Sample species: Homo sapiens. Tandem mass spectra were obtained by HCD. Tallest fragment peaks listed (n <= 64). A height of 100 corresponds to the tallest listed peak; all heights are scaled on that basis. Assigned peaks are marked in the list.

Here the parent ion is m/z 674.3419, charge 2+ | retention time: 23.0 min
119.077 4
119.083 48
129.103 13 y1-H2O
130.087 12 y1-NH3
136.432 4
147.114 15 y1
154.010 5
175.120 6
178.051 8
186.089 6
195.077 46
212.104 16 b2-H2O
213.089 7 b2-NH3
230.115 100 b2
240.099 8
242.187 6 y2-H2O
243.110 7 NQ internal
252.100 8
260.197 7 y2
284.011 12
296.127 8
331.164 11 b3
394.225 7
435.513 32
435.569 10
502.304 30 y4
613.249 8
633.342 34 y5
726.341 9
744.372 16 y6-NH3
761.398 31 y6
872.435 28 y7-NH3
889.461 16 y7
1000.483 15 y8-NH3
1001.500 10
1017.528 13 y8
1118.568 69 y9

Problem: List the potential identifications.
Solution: TQTQQQMNQLK
ID confidence: near certain
Also possible: nothing close

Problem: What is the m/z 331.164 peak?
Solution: That's b3 at m/z 331.164, in other words the first 3 residues (TQT), charge 1+.

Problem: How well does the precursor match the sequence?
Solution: The calculated m/z equals 674.3379; accordingly, the error equals +5.9 ppm.

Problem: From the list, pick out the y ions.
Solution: y1, y2, y4, y5, y6, y7, y8 and y9.